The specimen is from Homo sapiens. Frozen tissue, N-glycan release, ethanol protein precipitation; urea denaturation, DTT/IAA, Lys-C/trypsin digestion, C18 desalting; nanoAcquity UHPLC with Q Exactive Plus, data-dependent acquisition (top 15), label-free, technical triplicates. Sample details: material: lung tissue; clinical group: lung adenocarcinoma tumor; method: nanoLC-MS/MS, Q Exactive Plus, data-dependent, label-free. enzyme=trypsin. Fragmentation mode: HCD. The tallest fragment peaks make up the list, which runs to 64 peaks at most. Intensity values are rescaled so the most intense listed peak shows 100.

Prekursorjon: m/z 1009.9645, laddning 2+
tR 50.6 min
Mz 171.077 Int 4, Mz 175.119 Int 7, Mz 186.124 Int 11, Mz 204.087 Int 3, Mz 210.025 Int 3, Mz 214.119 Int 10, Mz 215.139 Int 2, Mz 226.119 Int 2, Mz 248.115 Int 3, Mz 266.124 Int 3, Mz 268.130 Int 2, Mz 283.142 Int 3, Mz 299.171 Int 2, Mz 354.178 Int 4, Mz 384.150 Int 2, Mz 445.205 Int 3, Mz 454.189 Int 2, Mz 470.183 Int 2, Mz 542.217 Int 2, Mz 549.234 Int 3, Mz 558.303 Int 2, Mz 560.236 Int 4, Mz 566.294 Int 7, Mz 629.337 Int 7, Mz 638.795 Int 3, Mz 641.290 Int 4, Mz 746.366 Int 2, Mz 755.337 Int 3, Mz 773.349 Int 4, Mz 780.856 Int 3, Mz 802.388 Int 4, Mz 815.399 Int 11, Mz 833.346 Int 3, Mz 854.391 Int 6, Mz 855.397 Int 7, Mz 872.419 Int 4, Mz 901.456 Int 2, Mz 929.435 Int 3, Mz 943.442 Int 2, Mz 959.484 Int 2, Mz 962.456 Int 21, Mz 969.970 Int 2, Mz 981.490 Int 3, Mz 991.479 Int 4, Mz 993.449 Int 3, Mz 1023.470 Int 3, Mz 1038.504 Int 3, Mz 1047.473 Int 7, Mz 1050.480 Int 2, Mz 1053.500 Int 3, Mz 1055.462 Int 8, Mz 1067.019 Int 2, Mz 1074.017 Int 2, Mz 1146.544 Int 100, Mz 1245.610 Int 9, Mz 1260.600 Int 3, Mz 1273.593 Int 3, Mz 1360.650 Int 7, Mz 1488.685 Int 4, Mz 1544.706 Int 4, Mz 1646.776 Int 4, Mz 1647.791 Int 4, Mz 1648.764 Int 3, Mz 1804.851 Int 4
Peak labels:
m/z 175.119: y1
m/z 566.294: y4
m/z 962.456: y8
m/z 1146.544: y10
m/z 1245.610: y11
m/z 1360.650: y12
m/z 1488.685: y13
m/z 1646.776: y15
m/z 1804.851: y17
m/z 214.119: b2
m/z 773.349: b8
m/z 872.419: b9
m/z 943.442: y18-H2O^2+
m/z 283.142: b3-H2O
m/z 354.178: b4-H2O
m/z 641.290: b7-NH3
m/z 755.337: b8-H2O
m/z 854.391: b9-H2O
m/z 855.397: b9-NH3
m/z 1038.504: b11-H2O
m/z 186.124: a2
m/z 560.236: int. PPSDY
m/z 1647.791: y15 isotope
Ranking:
#1 NVSAGTQDVPSPPSDYVER with an M+1 precursor (prob. 0.90)
Chemical formula: C85H132N24O33
Theoretical neutral mass: 2016.9389 Da
Share of listed intensity explained: 64%
Cleavages seen: 9 of 18
Protein: Occludin (OCLN, Q16625)
Location: 300-318
Organism: Homo sapiens
Precursor neutral mass: 2017.914 Da (M+1 peak)